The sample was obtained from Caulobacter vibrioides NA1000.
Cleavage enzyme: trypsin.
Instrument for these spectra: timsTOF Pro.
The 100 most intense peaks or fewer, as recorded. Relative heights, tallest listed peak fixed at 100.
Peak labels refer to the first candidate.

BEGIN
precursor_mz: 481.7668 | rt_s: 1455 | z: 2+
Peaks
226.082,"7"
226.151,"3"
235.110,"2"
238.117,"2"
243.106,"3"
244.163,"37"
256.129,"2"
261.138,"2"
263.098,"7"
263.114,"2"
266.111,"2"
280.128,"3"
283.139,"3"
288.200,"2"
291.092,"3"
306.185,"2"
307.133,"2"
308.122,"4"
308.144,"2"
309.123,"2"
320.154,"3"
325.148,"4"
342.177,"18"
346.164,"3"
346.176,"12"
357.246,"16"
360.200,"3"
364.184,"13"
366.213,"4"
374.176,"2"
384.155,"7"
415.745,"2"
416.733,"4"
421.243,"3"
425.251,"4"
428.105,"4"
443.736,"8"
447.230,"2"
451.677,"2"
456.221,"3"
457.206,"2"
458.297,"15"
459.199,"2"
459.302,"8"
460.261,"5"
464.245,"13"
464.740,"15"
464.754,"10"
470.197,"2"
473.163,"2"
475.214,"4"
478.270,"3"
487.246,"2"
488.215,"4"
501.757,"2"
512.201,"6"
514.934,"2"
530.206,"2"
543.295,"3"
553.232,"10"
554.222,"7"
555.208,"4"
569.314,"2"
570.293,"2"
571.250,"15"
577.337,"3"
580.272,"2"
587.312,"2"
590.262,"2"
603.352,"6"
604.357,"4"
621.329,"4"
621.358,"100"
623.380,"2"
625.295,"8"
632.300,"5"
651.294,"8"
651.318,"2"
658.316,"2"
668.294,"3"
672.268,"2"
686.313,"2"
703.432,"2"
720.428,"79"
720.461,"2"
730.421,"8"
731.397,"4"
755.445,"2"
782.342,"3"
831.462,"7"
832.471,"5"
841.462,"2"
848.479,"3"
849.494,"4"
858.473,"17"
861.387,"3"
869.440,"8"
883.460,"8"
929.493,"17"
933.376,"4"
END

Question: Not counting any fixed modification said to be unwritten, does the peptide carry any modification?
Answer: No.

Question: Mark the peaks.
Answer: 621.36 y5, 720.43 y6, 244.16 y2, 342.18 b3, 357.25 y3, 458.30 y4, 364.18 internal VYT, 346.18 internal VYT-H2O, 459.30 y4 isotope, 226.08 b2-NH3, 831.46 y7-NH3, 603.35 y5-H2O, 832.47 y7-NH3 isotope, 604.36 y5-H2O isotope, 488.22 b4-NH3, 325.15 b3-NH3, 243.11 b2, 848.48 y7, 226.15 y2-H2O, 415.75 y7-H2O++

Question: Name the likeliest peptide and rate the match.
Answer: NQVYTLPK (prob. 99%)